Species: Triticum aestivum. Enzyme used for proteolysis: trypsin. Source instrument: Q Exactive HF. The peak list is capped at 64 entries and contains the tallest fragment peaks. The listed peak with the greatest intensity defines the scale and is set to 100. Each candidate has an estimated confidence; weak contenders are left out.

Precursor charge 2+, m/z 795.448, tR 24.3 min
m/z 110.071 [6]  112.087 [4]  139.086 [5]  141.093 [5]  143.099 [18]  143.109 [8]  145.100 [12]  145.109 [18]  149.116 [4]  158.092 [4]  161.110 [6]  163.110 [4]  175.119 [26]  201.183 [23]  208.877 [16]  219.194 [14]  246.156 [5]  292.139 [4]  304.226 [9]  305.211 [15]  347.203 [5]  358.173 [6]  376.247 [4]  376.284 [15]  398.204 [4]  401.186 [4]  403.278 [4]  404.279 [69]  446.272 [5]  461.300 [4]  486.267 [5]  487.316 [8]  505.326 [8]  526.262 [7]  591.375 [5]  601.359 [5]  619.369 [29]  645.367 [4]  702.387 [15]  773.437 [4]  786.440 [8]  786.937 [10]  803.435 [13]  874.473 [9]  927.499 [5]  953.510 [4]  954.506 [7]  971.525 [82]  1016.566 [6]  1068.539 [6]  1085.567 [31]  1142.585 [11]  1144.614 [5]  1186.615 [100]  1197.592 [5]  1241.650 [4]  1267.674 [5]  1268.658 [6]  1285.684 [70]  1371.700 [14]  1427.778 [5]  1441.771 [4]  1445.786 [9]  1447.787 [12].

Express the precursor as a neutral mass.
Multiplying (m/z − 1.00728) by 2 gives a neutral mass of 1588.881 Da.

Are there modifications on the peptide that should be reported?
Yes. The peptide carries the following: an iTRAQ 8-plex tag on the N-terminus.

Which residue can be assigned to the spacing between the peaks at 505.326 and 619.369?
Peak-to-peak difference 114.043; matches asparagine (N), residue mass 114.043.

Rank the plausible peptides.
[+304.2054]-VTNPATGAQVTAR
Probability correct: 99%

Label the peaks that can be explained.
[(112.087, "imm(R-NH3)"), (158.092, "y1-NH3"), (175.119, "y1"), (246.156, "y2"), (305.211, "tag ion"), (347.203, "y3"), (358.173, "internal-TGAQ"), (376.284, "a1"), (398.204, "internal-PATGA"), (404.279, "b1"), (446.272, "y4"), (486.267, "y10++"), (487.316, "b2-H2O"), (505.326, "b2"), (526.262, "internal-PATGAQ"), (591.375, "a3"), (601.359, "b3-H2O"), (619.369, "b3"), (645.367, "y6"), (702.387, "y7"), (786.440, "precursor-H2O++"), (786.937, "precursor-NH3++"), (803.435, "y8"), (874.473, "y9"), (953.510, "y10-H2O"), (954.506, "y10-NH3"), (971.525, "y10"), (1016.566, "b8"), (1068.539, "y11-NH3"), (1085.567, "y11"), (1144.614, "b9"), (1186.615, "y12")]

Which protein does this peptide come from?
Barwin domain-containing protein (TRAES_3BF040500030CFD_c1, A0A080YUA6), residues 91 to 103 (shared; other genes: 2).